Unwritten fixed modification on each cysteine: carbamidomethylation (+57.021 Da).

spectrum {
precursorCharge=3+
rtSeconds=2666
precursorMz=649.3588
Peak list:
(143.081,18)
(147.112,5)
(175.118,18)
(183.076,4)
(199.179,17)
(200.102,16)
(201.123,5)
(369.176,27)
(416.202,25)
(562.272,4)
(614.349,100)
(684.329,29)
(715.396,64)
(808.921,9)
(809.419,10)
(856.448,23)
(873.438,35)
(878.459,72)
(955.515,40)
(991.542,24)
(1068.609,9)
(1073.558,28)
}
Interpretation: AAAEKIQSGVLYTPAEAVK
Estimated probability: 90%
Mods: none
Molecular formula: C87H144N22O28
Calculated mass: 1945.0520 Da
Error: +1.3 ppm
Share of listed intensity explained: 65%
Bonds covered: 7 of 18
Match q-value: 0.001
Assigned peaks:
143.081  b2
147.112  y1
369.176  PAEA internal
614.349  y6
715.396  y7
856.448  b9
878.459  y8
955.515  b10
991.542  y9
1068.609  b11

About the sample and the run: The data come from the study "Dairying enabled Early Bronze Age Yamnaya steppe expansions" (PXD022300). Sample details: organism: Homo sapiens; material: dental calculus (ancient). The proteins were cleaved with trypsin. The data come from Q Exactive HF.